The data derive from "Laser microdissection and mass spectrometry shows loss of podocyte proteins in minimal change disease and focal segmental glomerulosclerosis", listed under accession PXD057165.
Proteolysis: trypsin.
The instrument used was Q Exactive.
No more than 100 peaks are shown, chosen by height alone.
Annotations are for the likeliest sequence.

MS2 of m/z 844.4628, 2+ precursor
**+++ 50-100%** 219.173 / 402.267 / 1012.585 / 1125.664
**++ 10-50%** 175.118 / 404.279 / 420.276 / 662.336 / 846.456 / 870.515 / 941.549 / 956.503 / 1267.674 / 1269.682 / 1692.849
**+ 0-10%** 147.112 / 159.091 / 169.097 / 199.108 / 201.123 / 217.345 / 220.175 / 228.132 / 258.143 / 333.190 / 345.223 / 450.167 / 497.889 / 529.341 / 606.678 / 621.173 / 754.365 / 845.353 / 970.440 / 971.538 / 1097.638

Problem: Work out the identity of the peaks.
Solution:
mz,ion
175.12,y1
201.12,SL internal
228.13,NL internal
345.22,y3
450.17,b4
529.34,y5
870.52,y8
941.55,y9
1012.59,y10
1125.66,y11

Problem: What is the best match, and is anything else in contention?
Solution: NTM[Oxidation]SLLAANNLLAGLR
Confidence in the match: 99%

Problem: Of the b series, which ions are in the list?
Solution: b4.

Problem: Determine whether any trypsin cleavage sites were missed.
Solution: None were missed.

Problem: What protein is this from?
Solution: Glyoxylate reductase/hydroxypyruvate reductase (GRHPR, Q9UBQ7), residues 303 to 318.

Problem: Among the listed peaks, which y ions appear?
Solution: y1, y3, y5, y8, y9, y10 and y11.